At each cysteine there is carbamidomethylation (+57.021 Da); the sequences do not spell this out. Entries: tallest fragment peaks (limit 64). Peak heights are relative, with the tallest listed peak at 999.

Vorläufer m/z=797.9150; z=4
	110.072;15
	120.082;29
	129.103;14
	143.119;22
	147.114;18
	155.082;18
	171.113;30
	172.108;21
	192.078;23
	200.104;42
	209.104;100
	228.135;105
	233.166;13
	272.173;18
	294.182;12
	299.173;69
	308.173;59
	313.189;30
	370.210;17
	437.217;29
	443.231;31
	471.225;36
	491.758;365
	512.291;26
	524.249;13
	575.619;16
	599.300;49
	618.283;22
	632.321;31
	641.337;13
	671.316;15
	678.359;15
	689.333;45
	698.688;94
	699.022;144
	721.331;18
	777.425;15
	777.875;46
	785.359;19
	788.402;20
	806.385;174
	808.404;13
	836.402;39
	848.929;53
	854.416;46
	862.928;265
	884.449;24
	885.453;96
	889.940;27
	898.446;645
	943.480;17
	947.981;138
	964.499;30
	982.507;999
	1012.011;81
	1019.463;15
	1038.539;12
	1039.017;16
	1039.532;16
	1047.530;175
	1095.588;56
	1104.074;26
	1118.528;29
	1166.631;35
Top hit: AHVESFNYAVHEGLGLAVQAIPPFEFAFK - almost certain
Modifications: none | Elemental formula: C152H218N36O40 | Bonds covered: 23 of 28 | Source protein: DNA-directed RNA polymerase I subunit RPA2 (POLR1B, Q9H9Y6) | Location: 41-69 | Species: Homo sapiens | Order not fixed by the main ion series: A1-H2, Y8-A9, H11-G13, F26-A27
Fragment matches:
	110.072;15 <immonium H>
	120.082;29 <immonium F>
	129.103;14 <y1-H2O>
	143.119;22 <internal-AV-CO>
	147.114;18 <y1>
	155.082;18 <none>
	171.113;30 <internal-AV>
	172.108;21 <internal-QA-CO>
	192.078;23 <none>
	200.104;42 <internal-QA>
	209.104;100 <b2>
	228.135;105 <internal-VQ>
	233.166;13 <none>
	272.173;18 <none>
	294.182;12 <y2>
	299.173;69 <internal-AVQ>
	308.173;59 <b3>
	313.189;30 <internal-QAI>
	370.210;17 <internal-AVQA>
	437.217;29 <b4>
	443.231;31 <y7++>
	471.225;36 <internal-PPFE>
	491.758;365 <y8++>
	512.291;26 <y4>
	524.249;13 <b5>
	575.619;16 <b16+++>
	599.300;49 <b17+++>
	618.283;22 <none>
	632.321;31 <b18+++>
	641.337;13 <y5>
	671.316;15 <b6>
	678.359;15 <none>
	689.333;45 <internal-PPFEFA>
	698.688;94 <b20+++>
	699.022;144 <b20+++ M+1>
	721.331;18 <b13++>
	777.425;15 <none>
	777.875;46 <b14++>
	785.359;19 <b7>
	788.402;20 <y6>
	806.385;174 <b15++>
	808.404;13 <none>
	836.402;39 <none>
	848.929;53 <none>
	854.416;46 <b16-NH3++>
	862.928;265 <b16++>
	884.449;24 <none>
	885.453;96 <y7>
	889.940;27 <b17-NH3++>
	898.446;645 <b17++>
	943.480;17 <none>
	947.981;138 <b18++>
	964.499;30 <y8-H2O>
	982.507;999 <y8>
	1012.011;81 <b19++>
	1019.463;15 <b9>
	1038.539;12 <none>
	1039.017;16 <b20-NH3++>
	1039.532;16 <none>
	1047.530;175 <b20++>
	1095.588;56 <y9>
	1104.074;26 <b21++>
	1118.528;29 <b10>
	1166.631;35 <y10>

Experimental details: The sample was prepared from Homo sapiens. The protease used was trypsin. Tandem mass spectra were obtained by HCD.